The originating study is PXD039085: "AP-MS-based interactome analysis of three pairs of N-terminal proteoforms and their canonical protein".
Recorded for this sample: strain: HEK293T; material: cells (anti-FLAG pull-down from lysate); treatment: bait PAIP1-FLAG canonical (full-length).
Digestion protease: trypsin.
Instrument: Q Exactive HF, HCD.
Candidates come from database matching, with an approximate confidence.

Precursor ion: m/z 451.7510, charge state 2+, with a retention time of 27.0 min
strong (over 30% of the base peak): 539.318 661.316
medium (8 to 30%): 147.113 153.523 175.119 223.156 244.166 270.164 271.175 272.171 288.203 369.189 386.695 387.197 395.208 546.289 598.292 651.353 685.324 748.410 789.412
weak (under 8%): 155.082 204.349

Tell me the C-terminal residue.
Arginine, symbol R.

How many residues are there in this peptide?
The peptide is 7 residues long.

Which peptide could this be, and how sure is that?
LKDEEIR (98%)

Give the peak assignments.
175.119 [y1], 271.175 [y2-NH3], 288.203 [y2], 386.695 [y6-NH3^2], 395.208 [y6^2], 546.289 [y4], 661.316 [y5], 789.412 [y6]

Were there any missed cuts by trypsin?
Number missed: 1, directly after K2.